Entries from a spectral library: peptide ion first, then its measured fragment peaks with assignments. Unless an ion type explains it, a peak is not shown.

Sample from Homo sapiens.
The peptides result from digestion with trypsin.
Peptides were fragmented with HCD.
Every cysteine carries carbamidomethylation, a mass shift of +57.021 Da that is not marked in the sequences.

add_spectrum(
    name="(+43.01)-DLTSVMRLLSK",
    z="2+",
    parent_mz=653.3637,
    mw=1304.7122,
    peaks=[(933.557, 100, "y8+"), (1034.605, 60, "y9+"), (234.145, 51, "y2+"), (272.124, 51, "b2+"), (747.457, 50, "y6+"), (574.347, 45, "y10++"), (1072.583, 35, "b9+"), (129.102, 31, "y1-H2O+"), (517.806, 29, "y9++"), (959.500, 27, "b8+"), (147.113, 26, "y1+"), (130.086, 21, "y1-NH3+"), (644.851, 18, "precursor-NH3++"), (442.191, 17, "b4-H2O+"), (1159.610, 16, "b10+"), (1044.586, 16, "a9+"), (616.413, 15, "y5+"), (373.168, 13, "b3+"), (201.123, 13, "LS internal"), (916.529, 12, "y8-NH3+"), (915.546, 11, "y8-H2O+"), (244.129, 11, "a2+"), (355.162, 11, "b3-H2O+"), (467.283, 10, "y8++"), (216.135, 9, "y2-H2O+"), (1017.581, 9, "y9-NH3+")]
)
ID confidence: confident

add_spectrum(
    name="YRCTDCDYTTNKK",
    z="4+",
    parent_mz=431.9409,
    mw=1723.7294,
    peaks=[(136.076, 100, "imm(Y)"), (129.102, 57, "y1-H2O+"), (591.347, 43, "y5+"), (303.145, 37, "b2-NH3+"), (490.299, 34, "y4+"), (147.113, 34, "y1+"), (130.086, 25, "y1-NH3+"), (696.279, 24, "b5+"), (754.410, 20, "y6+"), (276.064, 20, "DC internal"), (133.043, 20, "imm(C(cam))"), (320.172, 20, "b2+"), (515.235, 17, "y8++"), (533.215, 16, "RCTD internal"), (869.436, 13, "y7+"), (389.253, 12, "y3+"), (581.253, 12, "b4+"), (480.201, 12, "b3+"), (971.341, 11, "b7+"), (275.208, 11, "y2+")]
)
ID confidence: confident